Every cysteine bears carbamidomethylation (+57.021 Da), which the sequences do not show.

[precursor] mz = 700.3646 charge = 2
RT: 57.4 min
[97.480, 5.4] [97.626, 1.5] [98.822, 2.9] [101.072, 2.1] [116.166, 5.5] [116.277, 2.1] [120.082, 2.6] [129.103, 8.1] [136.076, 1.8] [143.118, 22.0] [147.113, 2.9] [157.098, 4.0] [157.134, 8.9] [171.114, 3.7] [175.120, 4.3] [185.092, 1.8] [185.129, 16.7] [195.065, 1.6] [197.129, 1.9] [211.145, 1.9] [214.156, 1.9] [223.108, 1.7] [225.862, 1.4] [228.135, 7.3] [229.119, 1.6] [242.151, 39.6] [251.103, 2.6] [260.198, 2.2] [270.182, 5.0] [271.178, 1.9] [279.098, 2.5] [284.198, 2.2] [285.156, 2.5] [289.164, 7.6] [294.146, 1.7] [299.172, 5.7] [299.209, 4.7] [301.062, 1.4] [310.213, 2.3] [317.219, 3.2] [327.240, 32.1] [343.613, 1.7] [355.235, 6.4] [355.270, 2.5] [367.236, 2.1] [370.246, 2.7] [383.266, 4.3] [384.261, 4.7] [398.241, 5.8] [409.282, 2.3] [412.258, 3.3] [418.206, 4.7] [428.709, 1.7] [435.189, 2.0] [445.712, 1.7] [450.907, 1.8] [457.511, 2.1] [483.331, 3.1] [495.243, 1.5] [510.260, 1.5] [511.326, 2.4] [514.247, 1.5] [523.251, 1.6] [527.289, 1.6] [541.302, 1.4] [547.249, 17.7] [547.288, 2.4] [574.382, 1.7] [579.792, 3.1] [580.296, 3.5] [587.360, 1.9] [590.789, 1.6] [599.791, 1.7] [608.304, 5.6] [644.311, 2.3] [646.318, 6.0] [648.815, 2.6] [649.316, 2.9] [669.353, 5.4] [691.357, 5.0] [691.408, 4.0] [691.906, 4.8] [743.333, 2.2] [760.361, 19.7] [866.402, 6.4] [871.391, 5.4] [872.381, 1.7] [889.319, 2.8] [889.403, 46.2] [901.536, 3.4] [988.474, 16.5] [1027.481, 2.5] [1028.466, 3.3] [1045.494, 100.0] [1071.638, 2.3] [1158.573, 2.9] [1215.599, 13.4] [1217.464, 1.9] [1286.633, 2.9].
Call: LAGIGVENVEENR, almost certain, 99%
Mods: none
Molecular formula: C58H98N18O22
Theoretical neutral mass: 1398.7103 Da
Cleavages seen: 12 of 12
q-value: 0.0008
Order taken from the database: none
Ion assignments: int(GV-CO) = 129.103, int(GI-CO) = 143.118, int(GV) = 157.098, a2 = 157.134, int(GI) = 171.114, y1 = 175.120, b2 = 185.129, a3 = 214.156, int(GIG) = 228.135, int(VE) = 229.119, b3 = 242.151, int(IGV) = 270.182, y2 = 289.164, int(AGIG) = 299.172, a4 = 327.240, b4 = 355.235, a5 = 384.261, b5 = 412.258, y3 = 418.206, a6 = 483.331, b6 = 511.326, y9-H2O 2+ = 514.247, y9 2+ = 523.251, y4 = 547.249, y10 2+ = 579.792, y10 2+ 13C = 580.296, y11-NH3 2+ = 599.791, y11 2+ = 608.304, y5 = 646.318, p-H2O 2+ = 691.357, y6-NH3 = 743.333, y6 = 760.361, y7-H2O = 871.391, y7-NH3 = 872.381, y7 = 889.403, y8 = 988.474, y9-H2O = 1027.481, y9-NH3 = 1028.466, y9 = 1045.494, y10 = 1158.573, y11 = 1215.599, y12 = 1286.633

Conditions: The proteins were cleaved with trypsin. The spectra come from Q Exactive, and fragmentation was by HCD.